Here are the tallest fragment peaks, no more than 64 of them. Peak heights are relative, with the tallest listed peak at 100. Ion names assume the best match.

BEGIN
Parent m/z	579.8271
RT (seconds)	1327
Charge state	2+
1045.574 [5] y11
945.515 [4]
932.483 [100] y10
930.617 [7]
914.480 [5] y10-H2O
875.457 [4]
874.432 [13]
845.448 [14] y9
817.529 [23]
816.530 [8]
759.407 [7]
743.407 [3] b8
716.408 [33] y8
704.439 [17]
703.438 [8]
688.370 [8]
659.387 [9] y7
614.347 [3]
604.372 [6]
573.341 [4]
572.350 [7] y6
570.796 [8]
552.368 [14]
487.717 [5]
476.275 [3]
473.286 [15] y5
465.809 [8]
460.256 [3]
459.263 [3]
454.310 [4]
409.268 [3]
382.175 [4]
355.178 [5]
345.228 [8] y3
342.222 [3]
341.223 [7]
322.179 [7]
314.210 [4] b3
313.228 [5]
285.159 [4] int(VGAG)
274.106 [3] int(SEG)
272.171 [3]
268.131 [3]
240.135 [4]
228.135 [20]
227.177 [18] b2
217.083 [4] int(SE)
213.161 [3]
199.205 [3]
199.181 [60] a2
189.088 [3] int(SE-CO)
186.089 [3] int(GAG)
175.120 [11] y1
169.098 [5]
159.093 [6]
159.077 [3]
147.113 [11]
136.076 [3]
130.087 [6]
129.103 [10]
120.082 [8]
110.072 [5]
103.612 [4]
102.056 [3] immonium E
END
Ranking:
- LISEGSVGAGLR | 0.90
PTMs: none
Formula: C49H87N15O17
Monoisotopic mass: 1157.6404 Da
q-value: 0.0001
Protein match: Alanine--tRNA ligase (alaS, A0A1M6ID53)
Measured neutral mass: 1157.640 Da
Probable co-eluting peptide: GGLLLVKETVK, 2+, precursor 578.87. Ions: y1 147.113, b3 228.135, b4 341.223, y4 476.275, y5 604.372, y6 703.438

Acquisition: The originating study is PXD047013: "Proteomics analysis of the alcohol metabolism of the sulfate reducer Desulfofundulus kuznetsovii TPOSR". The sample material stems from Desulfofundulus sp. TPOSR. Conditions of this sample: strain: TPOSR (DSM 110707); genome: GCF_011393055.1; material: cells; treatment: lactate (20 mM) as electron donor; time: mid-exponential phase. The proteins had been digested by trypsin. The spectra come from Orbitrap Exploris 480, and fragmentation was by HCD.